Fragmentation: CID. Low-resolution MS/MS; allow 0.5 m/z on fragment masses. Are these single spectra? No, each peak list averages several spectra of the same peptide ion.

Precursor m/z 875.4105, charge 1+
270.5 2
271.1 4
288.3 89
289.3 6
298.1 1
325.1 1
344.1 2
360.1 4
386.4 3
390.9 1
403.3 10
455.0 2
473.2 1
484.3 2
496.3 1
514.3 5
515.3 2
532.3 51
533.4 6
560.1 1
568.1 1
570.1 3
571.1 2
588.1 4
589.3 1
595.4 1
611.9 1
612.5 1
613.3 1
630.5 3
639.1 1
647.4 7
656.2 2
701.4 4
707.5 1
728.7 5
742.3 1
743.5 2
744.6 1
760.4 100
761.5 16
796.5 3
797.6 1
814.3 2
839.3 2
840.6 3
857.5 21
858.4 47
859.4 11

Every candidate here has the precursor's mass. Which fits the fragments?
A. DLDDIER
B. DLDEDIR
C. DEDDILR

DLDEDIR, labeled B.

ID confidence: 99%
Matched peaks:
y(2): 288.3
y(3): 403.3
y(4): 532.3
y(6): 760.4
p-H2O: 857.5
p-NH3: 858.4
y(4) isotope: 533.4
y(6) isotope: 761.5